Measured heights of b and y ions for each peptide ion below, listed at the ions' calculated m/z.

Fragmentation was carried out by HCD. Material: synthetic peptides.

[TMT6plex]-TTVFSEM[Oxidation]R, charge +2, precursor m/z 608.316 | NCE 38
175.119 999 y1
322.154 475 y2
331.218 500 b1
432.266 450 b2
531.334 774 b3
678.402 524 b4
765.434 400 b5
885.413 25 y7
894.477 724 b6

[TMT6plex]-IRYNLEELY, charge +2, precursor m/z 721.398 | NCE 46
182.081 583 y1
295.165 139 y2
343.254 472 b1
388.734 638 b4++
445.276 250 b5++
499.355 194 b2
509.798 999 b6++
574.319 194 b7++
662.419 139 b3
776.462 666 b4
889.546 250 b5
1018.588 721 b6
1147.631 222 b7

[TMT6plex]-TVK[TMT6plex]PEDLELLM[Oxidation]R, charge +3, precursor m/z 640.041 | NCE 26
175.119 140 y1
331.218 40 b1
394.276 330 b3++
430.286 30 b2
435.238 10 y3
507.323 180 b5++
548.323 110 y4
564.837 999 b6++
621.379 70 b7++
677.365 20 y5
685.900 380 b8++
742.442 210 b9++
744.918 50 y10++
787.544 10 b3
790.449 260 y6
794.453 40 y11++
798.984 190 b10++
872.502 110 b11++
905.476 40 y7
1131.571 50 y9

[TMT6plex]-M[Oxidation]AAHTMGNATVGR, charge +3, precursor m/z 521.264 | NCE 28
175.119 80 y1
232.140 30 y2
328.673 529 b4++
331.209 50 y3
379.197 999 b5++
432.257 160 y4
444.717 200 b6++
448.243 40 b2
453.727 90 y9++
473.228 130 b7++
503.294 200 y5
519.280 230 b3
522.256 170 y10++
530.249 140 b8++
565.768 110 b9++
616.292 60 b10++
617.337 190 y6
656.339 160 b4
674.358 799 y7
694.337 40 b12++
805.398 529 y8
888.427 50 b6
906.446 300 y9

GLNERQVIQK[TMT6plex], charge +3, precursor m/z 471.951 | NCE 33
171.113 80 b2
309.213 40 y3++
349.683 50 b6++
376.276 609 y1
399.217 30 b7++
500.827 100 y6++
504.334 999 y2
565.348 140 y7++
570.299 40 b5
617.418 240 y3
622.370 849 y8++
698.358 230 b6
797.426 360 b7
910.510 50 b8

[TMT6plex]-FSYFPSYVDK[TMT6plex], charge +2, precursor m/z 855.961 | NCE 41
376.276 999 y1
377.239 979 b1
464.271 899 b2
491.303 260 y2
590.371 150 y3
627.334 619 b3
753.434 130 y4
774.402 320 b4
840.466 90 y5
871.455 30 b5
937.519 370 y6
958.487 60 b6
1084.588 60 y7
1121.551 40 b7
1220.619 20 b8
1334.683 20 y9
1335.646 40 b9

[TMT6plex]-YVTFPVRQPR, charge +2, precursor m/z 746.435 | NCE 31
175.119 571 y1
272.172 714 y2
393.234 999 b1
400.230 500 y3
492.302 785 b2
546.824 285 b7++
550.322 214 y9++
593.350 500 b3
610.853 285 b8++
659.379 285 b9++
740.418 785 b4
752.453 714 y6
899.521 285 y7
1000.569 428 y8
1099.637 357 y9
1220.699 214 b8

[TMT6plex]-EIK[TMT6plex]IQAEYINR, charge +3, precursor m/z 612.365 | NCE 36
175.119 500 y1
289.162 50 y2
359.213 220 b1
402.246 40 y3
415.281 280 b3++
471.823 210 b4++
472.297 100 b2
535.852 390 b5++
565.309 280 y4
571.371 260 b6++
635.892 999 b7++
682.398 160 y9++
694.352 70 y5
717.424 679 b8++
738.940 260 y10++
765.389 190 y6
773.966 180 b9++
829.555 20 b3
830.987 370 b10++
893.448 200 y7
942.639 20 b4
1006.532 170 y8
1070.697 10 b5
1270.777 20 b7
1433.840 10 b8

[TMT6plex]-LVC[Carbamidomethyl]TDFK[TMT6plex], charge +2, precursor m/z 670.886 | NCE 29
343.254 390 b1
376.276 80 y1
442.323 410 b2
523.344 999 y2
602.353 100 b3
638.371 100 y3
739.419 190 y4
818.428 759 b5
899.449 569 y5
965.496 100 b6
998.518 519 y6

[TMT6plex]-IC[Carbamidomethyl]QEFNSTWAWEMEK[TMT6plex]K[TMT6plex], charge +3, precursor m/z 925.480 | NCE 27
343.254 829 b1
367.270 509 y2++
376.276 779 y1
431.792 150 y3++
497.312 699 y4++
503.285 420 b2
561.833 350 y5++
631.344 370 b3
654.873 799 y6++
690.391 549 y7++
733.534 460 y2
760.386 999 b4
783.431 490 y8++
833.955 200 y9++
862.576 400 y3
877.471 230 y10++
907.455 609 b5
934.492 240 y11++
993.617 749 y4
1008.027 310 y12++
1021.497 509 b6
1072.548 220 y13++
1108.529 410 b7
1122.659 889 y5
1136.577 130 y14++
1200.082 270 b15++
1209.577 949 b8
1216.593 619 y15++
1379.776 699 y7
1395.656 250 b9
1466.694 519 b10
1565.855 230 y8
1652.773 100 b11
1666.903 80 y9
1753.935 60 y10
1781.815 100 b12
1867.978 80 y11

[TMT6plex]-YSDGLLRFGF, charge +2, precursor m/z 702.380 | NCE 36
166.086 110 y1
223.108 100 y2
370.176 50 y3
393.234 160 b1
480.266 70 b2
517.795 190 b7++
526.277 60 y4
591.329 20 b8++
595.292 659 b3
619.840 40 b9++
639.361 40 y5
652.314 290 b4
752.445 20 y6
765.398 589 b5
809.467 999 y7
878.482 220 b6
924.494 70 y8
1011.526 220 y9

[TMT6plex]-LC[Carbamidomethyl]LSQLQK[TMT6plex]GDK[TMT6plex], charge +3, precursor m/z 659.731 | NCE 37
343.254 468 b1
376.276 999 y1
453.295 187 y4++
491.303 62 y2
503.285 343 b2
517.324 156 y5++
548.324 375 y3
573.866 156 y6++
616.369 187 b3
637.895 94 y7++
681.411 250 y8++
703.401 156 b4
715.434 156 b8++
737.953 156 y9++
743.944 31 b9++
801.458 375 b10++
817.969 375 y10++
831.460 250 b5
905.582 156 y4
944.544 125 b6
1033.641 62 y5
1072.602 62 b7
1146.725 31 y6